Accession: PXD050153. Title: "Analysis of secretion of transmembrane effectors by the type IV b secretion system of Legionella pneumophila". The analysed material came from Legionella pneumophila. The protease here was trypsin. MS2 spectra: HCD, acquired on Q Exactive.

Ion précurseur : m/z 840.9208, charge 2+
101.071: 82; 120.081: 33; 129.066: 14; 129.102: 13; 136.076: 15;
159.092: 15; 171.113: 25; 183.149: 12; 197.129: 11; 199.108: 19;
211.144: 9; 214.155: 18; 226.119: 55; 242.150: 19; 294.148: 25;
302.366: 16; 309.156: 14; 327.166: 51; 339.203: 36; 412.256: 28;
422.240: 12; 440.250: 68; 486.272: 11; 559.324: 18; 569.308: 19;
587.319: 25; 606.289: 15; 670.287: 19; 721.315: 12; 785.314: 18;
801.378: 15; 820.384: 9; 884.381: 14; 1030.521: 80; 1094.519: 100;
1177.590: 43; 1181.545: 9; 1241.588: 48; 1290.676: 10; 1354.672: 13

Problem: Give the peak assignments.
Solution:
* 1094.519 = y9
* 101.071 = immonium Q
* 1030.521 = y9-64
* 440.250 = b4
* 226.119 = int. PQ
* 327.166 = b3
* 1241.588 = y10
* 1177.590 = y10-64
* 339.203 = int. PQI
* 120.081 = immonium F
* 412.256 = a4
* 171.113 = a2
* 587.319 = b5
* 294.148 = y2
* 242.150 = int. QI
* 199.108 = b2
* 569.308 = b5-18
* 670.287 = y5
* 559.324 = a5
* 214.155 = int. QI-28
* 785.314 = y6
* 606.289 = y5-64
* 309.156 = b3-18
* 884.381 = y7
* 1354.672 = y11
* 129.102 = y1-18
* 422.240 = b4-18
* 183.149 = int. PI-28
* 721.315 = y6-64
* 486.272 = int. PQIF
* 1290.676 = y11-64
* 820.384 = y7-64
* 211.144 = int. PI

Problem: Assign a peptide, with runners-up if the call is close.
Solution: TPQIFPIVDNFDM[+15.9949]K, confident, 99%

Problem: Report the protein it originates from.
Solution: Uncharacterized protein (C3928_05970, A0A2S6F2C0), residues 159 to 172 (shared; other genes: 4).

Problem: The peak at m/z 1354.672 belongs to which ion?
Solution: m/z 1354.672 = y11; the last 11 residues (IFPIVDNFDMK), charge 1+.